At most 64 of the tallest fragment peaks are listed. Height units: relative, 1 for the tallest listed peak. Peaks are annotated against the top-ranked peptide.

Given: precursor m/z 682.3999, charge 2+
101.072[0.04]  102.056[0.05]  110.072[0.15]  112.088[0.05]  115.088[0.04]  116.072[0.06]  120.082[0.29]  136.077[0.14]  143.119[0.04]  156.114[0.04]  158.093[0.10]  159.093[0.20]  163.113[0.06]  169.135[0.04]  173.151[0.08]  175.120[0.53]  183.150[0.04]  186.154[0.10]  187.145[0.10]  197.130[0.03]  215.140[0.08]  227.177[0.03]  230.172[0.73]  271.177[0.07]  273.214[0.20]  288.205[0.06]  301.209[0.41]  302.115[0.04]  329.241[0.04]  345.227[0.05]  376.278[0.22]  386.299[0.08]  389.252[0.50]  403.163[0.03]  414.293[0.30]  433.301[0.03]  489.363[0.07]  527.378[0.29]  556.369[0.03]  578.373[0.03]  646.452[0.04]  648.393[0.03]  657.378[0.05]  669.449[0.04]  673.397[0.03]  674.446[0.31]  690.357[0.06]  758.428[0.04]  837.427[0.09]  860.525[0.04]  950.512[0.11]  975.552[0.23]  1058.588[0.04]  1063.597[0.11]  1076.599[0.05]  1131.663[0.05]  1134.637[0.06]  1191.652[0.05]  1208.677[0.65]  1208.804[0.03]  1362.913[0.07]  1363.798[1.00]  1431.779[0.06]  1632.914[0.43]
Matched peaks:
mz,ion
112.088,immonium R-NH3
120.082,immonium F
158.093,y1-NH3
159.093,immonium W
175.120,y1
187.145,int. TL-CO
197.130,int. TL-H2O
215.140,int. TL
227.177,int. IL
230.172,cleaved tag
271.177,y2-NH3
273.214,a1
288.205,y2
301.209,b1
302.115,int. WD
386.299,a2
389.252,y3
403.163,int. WDT
414.293,b2
527.378,b3
646.452,a4
673.397,prec-H2O^2+
674.446,b4
690.357,y5
837.427,y6
860.525,b5
950.512,y7
975.552,b6
1058.588,b7-H2O
1063.597,y8
1076.599,b7
1363.798,prec
Sequences that fit:
* [+229.1629]-AILFWDTLR, 99%
Mods: a TMT 6/10/11-plex tag on the N-terminus
Precursor error: -0.7 ppm
Intensity explained: 68%
Cleavages seen: 8 of 8
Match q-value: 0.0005
Protein match: DUF3141 domain-containing protein (H16_B1632, Q0K0Q7)
Residues the ladder does not order: none

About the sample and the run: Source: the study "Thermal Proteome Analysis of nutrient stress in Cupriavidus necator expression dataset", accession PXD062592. Species sampled: Cupriavidus necator H16. Conditions of this sample: strain: H16; material: cells. Enzyme: trypsin. Spectra were acquired on Q Exactive. Note that fragments of known charge are reported as if singly charged.